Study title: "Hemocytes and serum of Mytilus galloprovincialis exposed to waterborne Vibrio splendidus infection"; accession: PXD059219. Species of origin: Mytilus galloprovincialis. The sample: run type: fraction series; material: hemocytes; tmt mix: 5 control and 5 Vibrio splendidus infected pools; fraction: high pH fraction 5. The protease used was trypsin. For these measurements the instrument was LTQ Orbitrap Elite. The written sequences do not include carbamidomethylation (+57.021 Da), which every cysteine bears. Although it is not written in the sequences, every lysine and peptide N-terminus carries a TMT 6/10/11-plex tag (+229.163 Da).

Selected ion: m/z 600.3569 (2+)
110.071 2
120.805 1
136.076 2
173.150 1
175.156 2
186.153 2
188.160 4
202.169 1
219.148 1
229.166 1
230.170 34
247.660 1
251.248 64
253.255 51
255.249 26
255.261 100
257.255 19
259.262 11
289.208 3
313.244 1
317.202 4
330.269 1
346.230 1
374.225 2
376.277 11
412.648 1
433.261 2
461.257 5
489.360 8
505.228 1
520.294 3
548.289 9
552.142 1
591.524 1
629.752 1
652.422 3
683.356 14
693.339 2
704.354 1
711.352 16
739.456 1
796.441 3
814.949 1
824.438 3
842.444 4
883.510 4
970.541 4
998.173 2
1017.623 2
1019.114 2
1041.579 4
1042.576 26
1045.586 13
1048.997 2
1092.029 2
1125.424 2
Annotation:
376.277,y1 +K
489.360,y2 +I
652.422,y3 +Y
739.456,y4 +S
883.510,y6 +GS
317.202,b1 +S
374.225,b2 +G
461.257,b3 +S
548.289,b4 +S
711.352,b5 +Y
824.438,b6 +I
693.339,b5-H2O
289.208,a1
346.230,a2
433.261,a3
520.294,a4
683.356,a5
796.441,a6
136.076,imm Y
230.170,tag ion
Proposed peptides:
1. SGSSYIK (very strong)
Modifications: only the fixed ones | Molecular formula: C48[13C]8H92N10[15N]2O16 | Precursor mass error: +2.4 ppm | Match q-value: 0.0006 | Neutral mass: 1198.699 Da